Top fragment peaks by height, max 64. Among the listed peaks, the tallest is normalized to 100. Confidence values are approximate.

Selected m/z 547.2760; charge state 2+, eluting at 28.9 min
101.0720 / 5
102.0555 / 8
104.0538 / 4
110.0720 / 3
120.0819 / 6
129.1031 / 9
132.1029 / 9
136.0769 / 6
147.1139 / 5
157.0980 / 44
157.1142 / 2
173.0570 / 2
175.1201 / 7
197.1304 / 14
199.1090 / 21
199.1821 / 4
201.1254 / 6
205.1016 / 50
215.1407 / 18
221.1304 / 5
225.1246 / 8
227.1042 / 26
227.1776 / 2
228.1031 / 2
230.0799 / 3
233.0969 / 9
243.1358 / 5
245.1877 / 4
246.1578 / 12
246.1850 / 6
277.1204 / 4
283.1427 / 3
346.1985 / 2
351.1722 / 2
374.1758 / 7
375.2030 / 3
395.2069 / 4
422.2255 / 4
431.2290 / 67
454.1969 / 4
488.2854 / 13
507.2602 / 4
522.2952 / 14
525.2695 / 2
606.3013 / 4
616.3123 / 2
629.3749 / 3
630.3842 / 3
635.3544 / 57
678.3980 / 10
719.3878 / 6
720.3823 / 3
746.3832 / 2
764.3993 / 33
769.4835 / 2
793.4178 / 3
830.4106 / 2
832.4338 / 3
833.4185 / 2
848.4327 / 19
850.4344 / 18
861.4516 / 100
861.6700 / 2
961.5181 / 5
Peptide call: TMPEFLEAR 0.99
Mods: none
Molecular formula: C48H76N12O15S
Error: +9.2 ppm
Share of listed intensity explained: 64%
Bonds covered: 7 of 8
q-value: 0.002
Neutral mass: 1092.537 Da
Peak assignments: imm(E) (102.0555); imm(M) (104.0538); imm(F) (120.0819); y1 (175.1201); int(PE-CO) (199.1090); a2 (205.1016); int(LE-CO) (215.1407); int(LE-H2O) (225.1246); int(PE) (227.1042); b2 (233.0969); int(LE) (243.1358); y2 (246.1578); int(EF) (277.1204); int(PEF) (374.1758); y3 (375.2030); y7-H2O^2 (422.2255); y7^2 (431.2290); y4 (488.2854); y5 (635.3544); y6-H2O (746.3832); y6 (764.3993); y7 (861.4516)

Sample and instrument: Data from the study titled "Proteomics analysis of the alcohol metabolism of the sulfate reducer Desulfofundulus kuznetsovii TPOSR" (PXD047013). The sample was sourced from Desulfofundulus sp. TPOSR. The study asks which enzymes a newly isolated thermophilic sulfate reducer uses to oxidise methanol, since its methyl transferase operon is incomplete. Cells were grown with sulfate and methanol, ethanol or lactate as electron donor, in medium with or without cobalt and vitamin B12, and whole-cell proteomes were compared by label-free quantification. Experimental condition: strain: TPOSR (DSM 110707); genome: GCF_011393055.1; material: cells; treatment: methanol (20 mM) as electron donor; time: mid-exponential phase. The sample was digested using trypsin. The spectra come from Orbitrap Exploris 480, and fragmentation was by HCD.